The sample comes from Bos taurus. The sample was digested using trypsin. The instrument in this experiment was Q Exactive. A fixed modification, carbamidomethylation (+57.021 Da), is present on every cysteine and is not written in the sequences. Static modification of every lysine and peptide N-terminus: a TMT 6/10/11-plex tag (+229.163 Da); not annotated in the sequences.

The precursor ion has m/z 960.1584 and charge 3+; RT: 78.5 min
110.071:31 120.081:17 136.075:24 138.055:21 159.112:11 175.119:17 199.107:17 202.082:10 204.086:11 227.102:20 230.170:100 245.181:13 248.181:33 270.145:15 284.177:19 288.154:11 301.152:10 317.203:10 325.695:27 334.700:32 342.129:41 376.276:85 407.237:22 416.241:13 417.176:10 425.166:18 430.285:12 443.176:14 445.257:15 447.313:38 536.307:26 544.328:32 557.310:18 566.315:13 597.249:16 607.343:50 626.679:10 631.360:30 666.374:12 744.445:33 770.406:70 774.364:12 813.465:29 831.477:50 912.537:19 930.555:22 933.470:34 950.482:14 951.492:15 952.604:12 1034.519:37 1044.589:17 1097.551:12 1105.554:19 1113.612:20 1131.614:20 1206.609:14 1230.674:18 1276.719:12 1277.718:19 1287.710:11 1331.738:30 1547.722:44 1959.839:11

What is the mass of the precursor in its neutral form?
2877.453 Da, obtained as 3 × (m/z − 1.00728).

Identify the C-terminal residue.
K, that is, lysine.

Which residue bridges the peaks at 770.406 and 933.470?
The observed gap, 163.064, agrees with the residue mass of tyrosine (Y), 163.063.

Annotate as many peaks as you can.
376.276 [y1 +K] | 447.313 [y2 +A] | 607.343 [y3 +C] | 770.406 [y4 +Y] | 933.470 [y5 +Y] | 1034.519 [y6 +T] | 1105.554 [y7 +A] | 1206.609 [y8 +T] | 1547.722 [y11 +PED] | 774.364 [y11 2+] | 317.203 [b1 +S] | 445.257 [b2 +Q] | 544.328 [b3 +V] | 631.360 [b4 +S] | 744.445 [b5 +L] | 831.477 [b6 +S] | 930.555 [b7 +V] | 1131.614 [b9 +SN] | 1230.674 [b10 +V] | 1331.738 [b11 +T] | 430.285 [y2-NH3] | 813.465 [b6-H2O] | 912.537 [b7-H2O] | 1113.612 [b9-H2O] | 199.107 [internal TP] | 202.082 [internal SN] | 227.102 [internal PE] | 270.145 [internal SLS-H2O] | 288.154 [internal SLS] | 301.152 [internal VSN] | 342.129 [internal PED] | 443.176 [internal TPED] | 136.075 [imm. Y] | 230.170 [whole tag]

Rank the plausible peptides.
SQVSLSVSNVTPEDTATYYCAK (firm)

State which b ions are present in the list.
b1, b2, b3, b4, b5, b6, b7, b9, b10 and b11.

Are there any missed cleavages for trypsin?
Zero.

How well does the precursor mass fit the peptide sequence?
The calculated m/z comes out at 960.1563, for an error of +2.1 ppm.